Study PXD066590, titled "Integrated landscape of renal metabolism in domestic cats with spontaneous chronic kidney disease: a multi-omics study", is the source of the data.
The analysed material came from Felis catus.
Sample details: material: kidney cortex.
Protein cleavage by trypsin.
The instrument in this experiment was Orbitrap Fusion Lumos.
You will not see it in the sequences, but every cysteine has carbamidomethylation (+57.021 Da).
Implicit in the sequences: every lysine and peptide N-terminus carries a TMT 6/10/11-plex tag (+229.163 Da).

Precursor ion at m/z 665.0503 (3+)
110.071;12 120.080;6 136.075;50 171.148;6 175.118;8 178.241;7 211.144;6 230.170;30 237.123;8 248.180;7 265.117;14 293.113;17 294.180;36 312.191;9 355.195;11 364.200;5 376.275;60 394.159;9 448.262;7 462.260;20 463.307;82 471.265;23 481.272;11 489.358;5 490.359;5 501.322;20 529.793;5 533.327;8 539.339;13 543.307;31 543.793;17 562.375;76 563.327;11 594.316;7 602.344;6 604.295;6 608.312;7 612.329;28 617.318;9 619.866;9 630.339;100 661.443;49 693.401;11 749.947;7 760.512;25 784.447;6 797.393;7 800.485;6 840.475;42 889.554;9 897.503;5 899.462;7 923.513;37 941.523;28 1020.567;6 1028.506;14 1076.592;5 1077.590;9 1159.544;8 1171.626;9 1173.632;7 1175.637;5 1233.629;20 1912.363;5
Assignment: GNAASPLTYEVVVSK [99%]
Modifications: only the fixed ones
Calculated mass: 1992.1297 Da
Error: -0.3 ppm
Share of listed intensity explained: 69%
Cleavages seen: 10 of 14
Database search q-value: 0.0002
From protein: P-type domain-containing protein (MGAM, A0ABI7Z024)
Taxon: Felis catus
Measured neutral mass: 1992.129 Da
Residues the ladder does not order: G1-A4, P6-L7
Assignments:
630.34: b5
463.31: y2
562.38: y3
376.28: y1
136.08: imm. Y
661.44: y4
840.48: b7
923.51: b8-18
294.18: internal-PLT-18
543.31: b4
230.17: cleaved tag
612.33: b5-18
941.52: b8
760.51: y5
1233.63: b10
293.11: internal-YE
265.12: internal-TY
312.19: internal-PLT
889.55: y6
394.16: internal-TYE
237.12: internal-TY-28
604.30: internal-PLTYE
211.14: internal-PL
602.34: a5